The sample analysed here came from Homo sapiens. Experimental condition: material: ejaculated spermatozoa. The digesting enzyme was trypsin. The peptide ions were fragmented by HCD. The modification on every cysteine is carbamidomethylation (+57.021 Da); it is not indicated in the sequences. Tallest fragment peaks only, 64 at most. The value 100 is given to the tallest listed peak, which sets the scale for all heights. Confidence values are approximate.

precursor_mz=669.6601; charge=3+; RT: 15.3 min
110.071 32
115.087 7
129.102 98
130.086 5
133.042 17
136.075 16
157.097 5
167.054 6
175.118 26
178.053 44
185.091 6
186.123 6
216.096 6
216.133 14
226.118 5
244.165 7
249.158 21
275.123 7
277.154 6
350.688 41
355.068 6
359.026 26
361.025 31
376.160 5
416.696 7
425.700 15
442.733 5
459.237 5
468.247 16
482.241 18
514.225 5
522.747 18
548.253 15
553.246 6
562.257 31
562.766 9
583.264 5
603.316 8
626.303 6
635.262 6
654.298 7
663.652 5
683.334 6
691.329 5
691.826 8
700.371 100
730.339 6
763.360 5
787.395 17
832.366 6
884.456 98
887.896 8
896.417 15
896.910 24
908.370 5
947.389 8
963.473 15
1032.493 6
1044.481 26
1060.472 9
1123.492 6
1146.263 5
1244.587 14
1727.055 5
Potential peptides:
1) SKCLHHSICPSPGNKER 0.99
Modifications: only the fixed ones
Chemical formula: C82H135N29O26S2
Intensity explained: 60%
Bonds covered: 11 of 16
From protein: A-kinase anchor protein 4 (AKAP4, Q5JQC9)
Precursor neutral mass: 2005.958 Da
Order not fixed by the main ion series: S1-K2, L4-H5, G13-E16
Ions assigned:
y1 +R: 175.118
y5: 603.316
y6 +P: 700.371
y6²⁺: 350.688
y7 +S: 787.395
y8 +P: 884.456
y8²⁺: 442.733
y9 +C: 1044.481
y9²⁺: 522.747
y11 +SI: 1244.587
y12²⁺ +H: 691.329
y15²⁺ +CLH: 896.417
b2 +SK: 216.133
b3 +C: 376.160
b5 +LH: 626.303
b6 +H: 763.360
b7²⁺ +S: 425.700
b8 +I: 963.473
b8²⁺: 482.241
b9 +C: 1123.492
b9²⁺: 562.257
b11²⁺ +PS: 654.298
y6-NH3: 683.334
y9-NH3²⁺: 514.225
y15-NH3²⁺: 887.896
b7-H2O²⁺: 416.696
b9-H2O²⁺: 553.246
prec-H2O³⁺: 663.652
PS-CO internal: 157.097
PS internal: 185.091
HH internal: 275.123
imm H: 110.071
imm C(cam): 133.042
y12²⁺ 13C: 691.826